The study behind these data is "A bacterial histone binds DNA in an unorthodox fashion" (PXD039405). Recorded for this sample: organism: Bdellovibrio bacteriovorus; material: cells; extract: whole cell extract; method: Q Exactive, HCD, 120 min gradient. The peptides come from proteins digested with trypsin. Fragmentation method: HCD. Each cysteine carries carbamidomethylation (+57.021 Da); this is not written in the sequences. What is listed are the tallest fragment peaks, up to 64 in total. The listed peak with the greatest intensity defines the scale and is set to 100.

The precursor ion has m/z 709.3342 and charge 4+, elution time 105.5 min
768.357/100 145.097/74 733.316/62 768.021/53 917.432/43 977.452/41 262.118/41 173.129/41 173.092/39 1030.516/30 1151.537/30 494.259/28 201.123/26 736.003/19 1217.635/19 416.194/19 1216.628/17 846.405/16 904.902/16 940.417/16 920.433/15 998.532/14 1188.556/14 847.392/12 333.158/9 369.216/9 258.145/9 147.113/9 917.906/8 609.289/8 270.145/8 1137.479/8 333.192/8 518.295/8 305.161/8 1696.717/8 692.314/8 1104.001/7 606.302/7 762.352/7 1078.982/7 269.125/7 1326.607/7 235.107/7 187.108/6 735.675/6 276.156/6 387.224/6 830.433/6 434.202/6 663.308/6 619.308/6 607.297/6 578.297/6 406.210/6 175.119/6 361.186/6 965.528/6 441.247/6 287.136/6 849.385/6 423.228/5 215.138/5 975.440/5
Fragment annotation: a2 145.097, y1 147.113, b2 173.092, y2-H2O 258.145, int GGF 262.118, b4-H2O 269.125, y2 276.156, b4 287.136, int AGGF 333.158, int GGFV 361.186, a5 406.210, b5-H2O 416.194, y3 423.228, b5 434.202, y4 494.259, y5 609.289, y21^3 735.675, y22^3 768.021, y22^3 13C 768.357, y8 920.433, y9 977.452, y22^2 1151.537
Proposed sequence: TAGGFVPGGGSLHNFYSAHGPDVDAFEK 0.90
PTMs: none
Theoretical neutral mass: 2833.3096 Da
Error: -0.7 ppm
Share of listed intensity explained: 49%
Bonds covered: 12 of 27
Measured neutral mass: 2833.308 Da
Stretches of unproven order: T1-A2, G8-H19, P21-V23
Likely also present: TVSVLALPNDEMK (2+, m/z 708.87): b2 201.123, b4 387.224, y6 733.316, y7 846.405, y11 1216.628